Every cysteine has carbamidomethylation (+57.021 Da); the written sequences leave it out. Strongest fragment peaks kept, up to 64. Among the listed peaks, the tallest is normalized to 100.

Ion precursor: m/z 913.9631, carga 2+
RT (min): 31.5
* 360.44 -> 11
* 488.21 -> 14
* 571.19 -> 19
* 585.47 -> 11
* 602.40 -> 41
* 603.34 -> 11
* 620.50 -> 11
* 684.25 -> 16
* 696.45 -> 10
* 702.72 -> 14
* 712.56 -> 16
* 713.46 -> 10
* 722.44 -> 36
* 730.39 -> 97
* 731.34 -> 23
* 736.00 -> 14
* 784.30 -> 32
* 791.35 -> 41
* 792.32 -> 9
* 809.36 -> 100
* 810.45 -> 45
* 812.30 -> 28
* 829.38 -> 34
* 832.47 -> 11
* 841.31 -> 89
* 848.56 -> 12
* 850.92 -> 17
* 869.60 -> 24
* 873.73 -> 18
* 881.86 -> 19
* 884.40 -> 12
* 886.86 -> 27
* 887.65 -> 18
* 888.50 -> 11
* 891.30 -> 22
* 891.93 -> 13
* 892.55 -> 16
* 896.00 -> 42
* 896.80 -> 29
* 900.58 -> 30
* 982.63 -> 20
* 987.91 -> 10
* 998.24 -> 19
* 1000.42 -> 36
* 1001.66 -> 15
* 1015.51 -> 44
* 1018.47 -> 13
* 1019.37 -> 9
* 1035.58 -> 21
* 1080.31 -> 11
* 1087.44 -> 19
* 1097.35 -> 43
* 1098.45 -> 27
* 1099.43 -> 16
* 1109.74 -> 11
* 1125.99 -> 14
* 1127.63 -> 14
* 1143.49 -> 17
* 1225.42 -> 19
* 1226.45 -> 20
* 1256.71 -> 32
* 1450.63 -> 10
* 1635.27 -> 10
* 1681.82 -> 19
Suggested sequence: FLYM[Oxidation]IQDAVQNQNVK - very high
Elemental formula: C81H127N21O25S
Precursor error: +4.6 ppm
Explained intensity: 36%
Backbone bonds with an ion: 9 of 14
Order not fixed by the main ion series: F1-M4, N13-K15
Labelled peaks:
* 360.44 -> 11 (y(3))
* 488.21 -> 14 (y(4))
* 571.19 -> 19 (b(4))
* 585.47 -> 11 (unknown)
* 602.40 -> 41 (y(5))
* 603.34 -> 11 (y(5) 13C)
* 620.50 -> 11 (unknown)
* 684.25 -> 16 (b(5))
* 696.45 -> 10 (unknown)
* 702.72 -> 14 (unknown)
* 712.56 -> 16 (unknown)
* 713.46 -> 10 (unknown)
* 722.44 -> 36 (unknown)
* 730.39 -> 97 (y(6))
* 731.34 -> 23 (y(6) 13C)
* 736.00 -> 14 (unknown)
* 784.30 -> 32 (y(13)^2 or a(6))
* 791.35 -> 41 (unknown)
* 792.32 -> 9 (unknown)
* 809.36 -> 100 (unknown)
* 810.45 -> 45 (unknown)
* 812.30 -> 28 (b(6))
* 829.38 -> 34 (y(7))
* 832.47 -> 11 (unknown)
* 841.31 -> 89 (unknown)
* 848.56 -> 12 (unknown)
* 850.92 -> 17 (unknown)
* 869.60 -> 24 (unknown)
* 873.73 -> 18 (unknown)
* 881.86 -> 19 (unknown)
* 884.40 -> 12 (unknown)
* 886.86 -> 27 (unknown)
* 887.65 -> 18 (unknown)
* 888.50 -> 11 (unknown)
* 891.30 -> 22 (unknown)
* 891.93 -> 13 (unknown)
* 892.55 -> 16 (unknown)
* 896.00 -> 42 (unknown)
* 896.80 -> 29 (unknown)
* 900.58 -> 30 (y(8))
* 982.63 -> 20 (unknown)
* 987.91 -> 10 (unknown)
* 998.24 -> 19 (unknown)
* 1000.42 -> 36 (unknown)
* 1001.66 -> 15 (unknown)
* 1015.51 -> 44 (y(9))
* 1018.47 -> 13 (unknown)
* 1019.37 -> 9 (unknown)
* 1035.58 -> 21 (unknown)
* 1080.31 -> 11 (unknown)
* 1087.44 -> 19 (unknown)
* 1097.35 -> 43 (b(9))
* 1098.45 -> 27 (b(9) 13C)
* 1099.43 -> 16 (unknown)
* 1109.74 -> 11 (unknown)
* 1125.99 -> 14 (unknown)
* 1127.63 -> 14 (unknown)
* 1143.49 -> 17 (y(10))
* 1225.42 -> 19 (b(10))
* 1226.45 -> 20 (unknown)
* 1256.71 -> 32 (y(11))
* 1450.63 -> 10 (b(12)-NH3)
* 1635.27 -> 10 (unknown)
* 1681.82 -> 19 (unknown)

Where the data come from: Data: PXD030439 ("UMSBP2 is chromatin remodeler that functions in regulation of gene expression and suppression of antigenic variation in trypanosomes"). Material from Trypanosoma brucei was analysed. Recorded for this sample: material: cell lysate; treatment: affinity pull-down with TbUMSBP2 bait; extract: high-salt eluate, SDS-PAGE gel band, tryptic digest. Peptides were produced with trypsin as the protease. Instrument = LTQ Orbitrap; fragmentation = CID. Fragment m/z values are accurate only to about 0.5.